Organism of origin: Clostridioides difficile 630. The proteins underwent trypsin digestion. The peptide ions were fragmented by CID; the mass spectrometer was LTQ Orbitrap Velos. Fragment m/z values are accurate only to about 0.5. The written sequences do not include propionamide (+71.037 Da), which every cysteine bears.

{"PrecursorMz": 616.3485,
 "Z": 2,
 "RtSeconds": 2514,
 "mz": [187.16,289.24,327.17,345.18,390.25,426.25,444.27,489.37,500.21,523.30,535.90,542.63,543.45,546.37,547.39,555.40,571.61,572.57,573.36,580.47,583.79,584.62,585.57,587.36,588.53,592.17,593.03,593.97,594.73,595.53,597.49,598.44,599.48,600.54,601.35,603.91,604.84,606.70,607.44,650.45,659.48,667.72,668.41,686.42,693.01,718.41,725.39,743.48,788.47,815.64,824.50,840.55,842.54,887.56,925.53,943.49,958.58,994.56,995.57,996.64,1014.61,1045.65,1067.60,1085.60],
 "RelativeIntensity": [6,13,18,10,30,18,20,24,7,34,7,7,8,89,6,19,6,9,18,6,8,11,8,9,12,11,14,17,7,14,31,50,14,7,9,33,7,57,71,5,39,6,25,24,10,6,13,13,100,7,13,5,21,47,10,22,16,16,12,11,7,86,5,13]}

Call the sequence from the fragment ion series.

Taking the precursor at m/z 616.3485 with its charge of 2+, we get a neutral mass of 1230.682 Da.

In the y series, reading runs from the C-terminus and begins at water plus a proton (19.018):
y ion 289.24: +270.22 = a gap that could be N + R
y ion 390.25: +101.01 = T
y ion 489.37: +99.12 = V
y ion 546.37: +57.00 = G
y ion 659.48: +113.11 = L/I
y ion 788.47: +128.99 = E
y ion 887.56: +99.09 = V
y ion 958.58: +71.02 = A
y ion 1045.65: +87.07 = S
Beyond the last y ion, up to the whole peptide (MH+): 186.04 = a gap that could be W, or A + D, or E + G, or S + V

b ladder, read from the N-terminal end, beginning with a proton (1.007):
b ion 187.16: +186.15 = a gap that could be W, or A + D, or E + G, or S + V
b ion 345.18: +158.02 = a gap that could be A + S, or G + T
b ion 444.27: +99.09 = V
b ion 573.36: +129.09 = E
b ion 686.42: +113.06 = L/I
b ion 743.48: +57.06 = G
b ion 842.54: +99.06 = V
b ion 943.49: +100.95 = T
b ion 1014.61: +71.12 = A
b ion 1085.60: +70.99 = A
Between the last b ion and the whole peptide (MH+ - H2O): 128.08 = K/Q

Partial sequence: (186.15 Da)SAVELGVTAA(K/Q). L stands for leucine or isoleucine, which have the same mass.

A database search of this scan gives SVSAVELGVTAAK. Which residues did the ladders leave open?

- SV: calculated 186.100, observed 186.15
Whole peptide: calculated 1230.682 Da, measured 1230.682.

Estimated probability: 0.99
Marked peaks: 187.16 b2, 289.24 y3, 327.17 b4-H2O, 345.18 b4, 390.25 y4, 426.25 b5-H2O, 444.27 b5, 489.37 y5, 523.30 y11 2+, 546.37 y6, 547.39 y6 iso1, 555.40 b6-H2O, 573.36 b6, 607.44 parent-H2O 2+, 659.48 y7, 668.41 b7-H2O, 686.42 b7, 725.39 b8-H2O, 743.48 b8, 788.47 y8, 824.50 b9-H2O, 842.54 b9, 887.56 y9, 925.53 b10-H2O, 943.49 b10, 958.58 y10, 1014.61 b11, 1045.65 y11, 1067.60 b12-H2O, 1085.60 b12